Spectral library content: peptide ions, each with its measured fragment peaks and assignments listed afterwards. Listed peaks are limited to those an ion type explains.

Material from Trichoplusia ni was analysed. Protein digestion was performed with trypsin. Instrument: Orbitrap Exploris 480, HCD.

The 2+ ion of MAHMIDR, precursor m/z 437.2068
175.0918 20 a2
175.1201 46 y1
209.1048 20 internal AH
269.1092 10 internal HM
290.1498 11 y2
322.1353 12 b3-H2O
336.1703 100 y5^2
340.1477 22 b3
371.6894 15 y6^2
403.2325 37 y3
534.2745 89 y4
671.3337 34 y5
742.3723 29 y6
Est. probability: 99%

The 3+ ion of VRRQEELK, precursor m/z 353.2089
129.1032 36 y1-H2O
130.0872 31 y1-NH3
147.1138 17 y1
206.6440 2 b3^2
239.1515 3 b2-NH3
260.1984 8 y2
262.1600 1 b4-NH3^2
270.6732 3 b4^2
326.6820 3 b5-NH3^2
335.1952 30 b5^2
347.5355 2 parent-NH3^3
371.2311 1 y3-H2O
390.7123 1 b6-H2O^2
391.2036 5 b6-NH3^2
399.7169 100 b6^2
412.2811 1 b3
456.2590 11 b7^2
471.2642 3 y7-NH3^2
523.3132 2 b4-NH3
652.3569 5 b5-NH3
781.3998 6 b6-NH3
798.4224 2 b6
Est. probability: 99%